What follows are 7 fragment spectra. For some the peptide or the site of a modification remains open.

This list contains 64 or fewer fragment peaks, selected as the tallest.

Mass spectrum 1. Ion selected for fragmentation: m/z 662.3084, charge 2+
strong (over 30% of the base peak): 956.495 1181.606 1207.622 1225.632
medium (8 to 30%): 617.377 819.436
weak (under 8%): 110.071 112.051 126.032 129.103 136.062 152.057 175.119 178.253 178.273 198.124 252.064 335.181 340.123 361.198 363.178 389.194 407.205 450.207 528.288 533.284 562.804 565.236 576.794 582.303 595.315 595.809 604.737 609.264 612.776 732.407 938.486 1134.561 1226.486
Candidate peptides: {"TS(ph)VHSDPVFVR": "75%", "T(ph)SVHSDPVFVR": "25%"}
Peak assignments, taking the likeliest candidate:
956.495,y8
617.377,y5
819.436,y7
732.407,y6
938.486,y8-18
609.264,b6-98
175.119,y1
110.071,imm H
407.205,b4-98
528.288,y9^2
340.123,a3

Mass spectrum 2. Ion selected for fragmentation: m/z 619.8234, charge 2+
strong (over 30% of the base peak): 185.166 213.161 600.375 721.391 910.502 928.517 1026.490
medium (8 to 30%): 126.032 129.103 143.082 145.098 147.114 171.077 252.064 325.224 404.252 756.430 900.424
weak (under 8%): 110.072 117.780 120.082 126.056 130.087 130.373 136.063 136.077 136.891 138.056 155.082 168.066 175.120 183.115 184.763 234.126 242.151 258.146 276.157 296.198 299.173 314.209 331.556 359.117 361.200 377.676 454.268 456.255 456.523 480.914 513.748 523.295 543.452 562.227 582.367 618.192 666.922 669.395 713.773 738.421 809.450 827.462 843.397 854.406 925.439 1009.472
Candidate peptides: {"IVTASS(ph)PVKEK": "90%", "IVTAS(ph)SPVKEK": "10%"}
PTMs: phosphorylation on S6 | Theoretical neutral mass: 1237.6319 Da | Bond coverage: 7 of 10 | Residues the ladder does not order: I1-V2, S5-S6, P7-V8
Peak assignments, taking the likeliest candidate:
185.166,a2
600.375,y5
1026.490,y9
213.161,b2
928.517,y9-98
129.103,y1-18
325.224,int. PVK
756.430,y7-98
404.252,y3
147.114,y1
296.198,b3-18
854.406,y7
925.439,y8
1009.472,y9-17
314.209,b3
513.748,y9^2
258.146,y2-18
130.087,y1-17
454.268,b5-18
276.157,y2
582.367,y5-18
669.395,y6-98
827.462,y8-98

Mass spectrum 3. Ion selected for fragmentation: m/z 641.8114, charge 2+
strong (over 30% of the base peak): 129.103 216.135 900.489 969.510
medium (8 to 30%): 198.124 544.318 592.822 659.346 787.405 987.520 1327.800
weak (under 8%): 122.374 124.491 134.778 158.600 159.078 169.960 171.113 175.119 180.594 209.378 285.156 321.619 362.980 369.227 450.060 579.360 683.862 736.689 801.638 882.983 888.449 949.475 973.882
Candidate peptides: {"S(ph)KSLQDLQQR": "70%", "SKS(ph)LQDLQQR": "30%"}
Peak assignments, taking the likeliest candidate:
969.510,y8-18
216.135,int. KS
900.489,y7
544.318,y4
987.520,y8
787.405,y6
592.822,precursor-98^2
659.346,y5
198.124,b2-98
285.156,b3-98
175.119,y1

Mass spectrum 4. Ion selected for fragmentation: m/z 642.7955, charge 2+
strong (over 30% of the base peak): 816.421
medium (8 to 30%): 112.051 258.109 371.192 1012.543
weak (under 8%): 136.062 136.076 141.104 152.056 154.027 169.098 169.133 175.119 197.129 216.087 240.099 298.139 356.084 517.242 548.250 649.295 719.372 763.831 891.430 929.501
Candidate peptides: {"SST(ph)LPSEQLSR": "65%", "S(ph)STLPSEQLSR": "20%", "SS(ph)TLPSEQLSR": "15%"}
Peak assignments, taking the likeliest candidate:
816.421,y7
1012.543,y9-98
371.192,b4-98
258.109,b3-98
356.084,b3
929.501,y8
719.372,y6
175.119,y1

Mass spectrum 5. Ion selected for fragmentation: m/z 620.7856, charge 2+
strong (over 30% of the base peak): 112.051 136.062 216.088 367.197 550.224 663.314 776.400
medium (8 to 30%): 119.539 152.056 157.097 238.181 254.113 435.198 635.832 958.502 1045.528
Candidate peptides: {"PSS(ph)IILDMER": "85%", "PS(ph)SIILDMER": "15%"}
PTMs: phosphorylation on S3 | Theoretical neutral mass: 1239.5570 Da | Bond coverage: 4 of 9 | Residues the ladder does not order: P1-I4, M8-R10
Peak assignments, taking the likeliest candidate:
776.400,y6
663.314,y5
550.224,y4
367.197,b4-98
958.502,y8-98
254.113,b3-98
1045.528,y9-98
157.097,a2
435.198,y3

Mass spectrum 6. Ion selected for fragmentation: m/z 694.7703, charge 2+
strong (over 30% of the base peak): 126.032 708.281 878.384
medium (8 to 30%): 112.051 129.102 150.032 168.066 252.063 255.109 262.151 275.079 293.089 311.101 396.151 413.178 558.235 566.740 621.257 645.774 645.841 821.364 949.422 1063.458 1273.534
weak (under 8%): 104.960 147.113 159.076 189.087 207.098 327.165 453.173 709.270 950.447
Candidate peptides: {"SAS(ph)NAGLSDDESR": "90%", "S(ph)ASNAGLSDDESR": "5%"}
PTMs: phosphorylation on S3 | Theoretical neutral mass: 1387.5253 Da | Bond coverage: 7 of 12 | Residues the ladder does not order: S1-A2, S8-E11, S12-R13
Peak assignments, taking the likeliest candidate:
878.384,y8
708.281,y6
821.364,y7
949.422,y9
413.178,b5-98
1063.458,y10
262.151,y2
159.076,b2

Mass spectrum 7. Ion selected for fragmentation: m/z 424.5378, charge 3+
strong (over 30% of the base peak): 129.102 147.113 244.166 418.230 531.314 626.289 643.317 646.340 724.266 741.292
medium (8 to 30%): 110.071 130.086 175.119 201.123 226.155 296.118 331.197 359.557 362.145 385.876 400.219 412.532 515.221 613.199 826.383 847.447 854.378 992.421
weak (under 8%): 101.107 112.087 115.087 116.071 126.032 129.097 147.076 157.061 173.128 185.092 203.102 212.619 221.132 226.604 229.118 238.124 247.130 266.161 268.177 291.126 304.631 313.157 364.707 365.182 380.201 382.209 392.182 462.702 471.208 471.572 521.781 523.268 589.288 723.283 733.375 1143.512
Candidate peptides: {"KRS(ph)SSDISSPK": "75%", "KRSS(ph)SDISSPK": "25%"}
Peak assignments, taking the likeliest candidate:
418.230,y4
741.292,b6
244.166,y2
129.102,y1-18
724.266,b6-17
643.317,b6-98
531.314,y5
646.340,y6
147.113,y1
331.197,y3
226.155,y2-18
826.383,a7
854.378,b7
130.086,y1-17
201.123,int. IS
400.219,y4-18
362.145,b6-18^2
112.087,imm R-17
1143.512,y10
471.208,b8^2
226.604,b3^2
266.161,y5^2
723.283,b6-18
268.177,b2-17
173.128,int. IS-28
523.268,y10-98^2
221.132,b4-98^2
304.631,b5-18^2
185.092,int. SP
101.107,a1
229.118,int. DI
733.375,y7

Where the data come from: The sample originates from Exaiptasia diaphana. Phosphoproteomics of the sea anemone Aiptasia comparing aposymbiotic (symbiont-free) and symbiotic anemones. Enzyme: trypsin. Peaks come from MaxQuant's processed lists, in which most multiply charged fragments are given as 1+.